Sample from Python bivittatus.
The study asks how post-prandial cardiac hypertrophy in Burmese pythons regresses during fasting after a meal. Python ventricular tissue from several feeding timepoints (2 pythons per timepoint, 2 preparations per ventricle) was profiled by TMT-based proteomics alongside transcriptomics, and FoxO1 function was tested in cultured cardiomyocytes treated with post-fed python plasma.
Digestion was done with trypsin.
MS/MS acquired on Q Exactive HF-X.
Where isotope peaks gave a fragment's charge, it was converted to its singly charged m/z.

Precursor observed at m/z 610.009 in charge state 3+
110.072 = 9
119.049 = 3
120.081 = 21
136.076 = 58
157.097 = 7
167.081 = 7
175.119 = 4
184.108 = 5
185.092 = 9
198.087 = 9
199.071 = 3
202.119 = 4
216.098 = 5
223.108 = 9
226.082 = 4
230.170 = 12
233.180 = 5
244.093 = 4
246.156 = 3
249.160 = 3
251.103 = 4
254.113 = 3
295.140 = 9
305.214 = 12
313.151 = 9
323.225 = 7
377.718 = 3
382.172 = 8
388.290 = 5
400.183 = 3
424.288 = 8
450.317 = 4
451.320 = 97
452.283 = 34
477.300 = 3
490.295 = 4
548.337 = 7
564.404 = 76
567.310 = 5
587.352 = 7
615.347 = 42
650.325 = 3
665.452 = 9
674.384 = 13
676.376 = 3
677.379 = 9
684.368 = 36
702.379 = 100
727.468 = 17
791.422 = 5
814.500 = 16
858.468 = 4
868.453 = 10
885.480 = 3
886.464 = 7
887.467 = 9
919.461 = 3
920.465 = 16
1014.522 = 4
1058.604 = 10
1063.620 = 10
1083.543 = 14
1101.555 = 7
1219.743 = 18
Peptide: [TMTpro]-FYSPSQSYLK[TMTpro] 70%; or [TMTpro]-FYSPSQSYIK[TMTpro] 30%
Neutral mass: 1827.005 Da
Ion assignments for the leading candidate: 120.08 = F immonium; 136.08 = Y immonium; 157.10 = internal-SP-CO; 167.08 = internal-SP-H2O; 185.09 = internal-SP; 198.09 = internal-SQ-H2O; 216.10 = internal-SQ; 223.11 = internal-YS-CO; 251.10 = internal-YS; 295.14 = internal-PSQ-H2O; 305.21 = tag ion; 313.15 = internal-PSQ; 400.18 = internal-SPSQ; 424.29 = a1; 451.32 = y1; 452.28 = b1; 564.40 = y2; 587.35 = a2; 615.35 = b2; 674.38 = a3; 684.37 = b3-H2O; 702.38 = b3; 727.47 = y3; 814.50 = y4; 858.47 = a5; 868.45 = b5-H2O; 886.46 = b5; 1014.52 = b6; 1083.54 = b7-H2O; 1101.56 = b7